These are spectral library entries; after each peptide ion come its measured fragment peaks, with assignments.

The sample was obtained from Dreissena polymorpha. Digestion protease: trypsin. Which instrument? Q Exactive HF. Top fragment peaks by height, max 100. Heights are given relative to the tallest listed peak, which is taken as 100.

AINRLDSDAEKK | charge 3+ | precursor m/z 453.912
107.560 5%
129.102 89% y1-H2O
130.087 15% y1-NH3
147.113 22% y1
149.138 4%
157.133 100% a2
185.129 5% b2
213.778 20%
240.134 16%
254.126 5%
275.208 25% y2
475.288 16% y4
499.261 22% int. NRLD
586.297 5%
588.305 25% y10²⁺
644.843 5% y11²⁺
683.389 6% b6
701.323 21%
772.356 6%
814.408 6%
873.410 15%
901.405 22%
1014.492 5%
1029.490 14%
Posterior probability: 99%

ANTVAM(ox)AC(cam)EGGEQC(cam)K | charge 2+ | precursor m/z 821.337
126.055 56%
138.055 100%
144.065 47%
168.065 16%
173.129 11%
186.074 21%
186.089 13% b2
204.087 68%
214.477 30%
214.501 13%
262.060 8%
269.124 52% b3-H2O
287.136 54% b3
290.115 11% y2-NH3
307.144 14% y2
368.191 13% b4-H2O
678.286 27% y6
807.340 12% y7
967.354 31% y8
1038.399 40% y9
1039.376 11%
1121.437 11% y10-CH4SO
1185.417 14% y10
1192.469 48% y11-CH4SO
1256.474 42% y11
Posterior probability: 99%

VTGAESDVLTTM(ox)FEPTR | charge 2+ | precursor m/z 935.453
129.102 12%
136.075 8%
138.055 37%
168.066 6%
173.129 11% a2
175.118 11% y1
183.113 7% b2-H2O
185.164 6%
201.123 11% b2
204.087 13%
204.135 26%
212.975 49%
230.113 11% int. TGA
240.135 26% b3-H2O
258.105 7%
301.188 9% a4
319.162 55%
329.183 11% b4
330.180 38%
339.207 9%
348.191 12%
356.193 8% y3-NH3
359.157 8% int. TGAE
373.218 52% y3
385.207 9%
419.262 7%
432.244 10%
440.212 8% b5-H2O
447.260 12%
452.288 10%
460.168 6%
476.288 10%
486.269 9%
489.267 100%
502.263 7% y4
504.284 10%
588.336 29%
589.352 8%
599.359 7%
617.368 7%
649.333 12% y5
660.287 10% b7
701.425 13%
732.391 11%
788.461 7%
796.381 9% y6
833.416 12% y7-CH4SO
897.418 21% y7
917.510 28%
998.454 37% y8
1047.544 49% y9-CH4SO
1111.547 55% y9
1146.618 7% y10-CH4SO
1210.626 10% y10
1261.644 24% y11-CH4SO
1325.621 9% y11
1326.643 9%
1348.683 35% y12-CH4SO
1412.681 22% y12
1413.664 20%
1477.734 13%
1605.764 9%
Posterior probability: 99%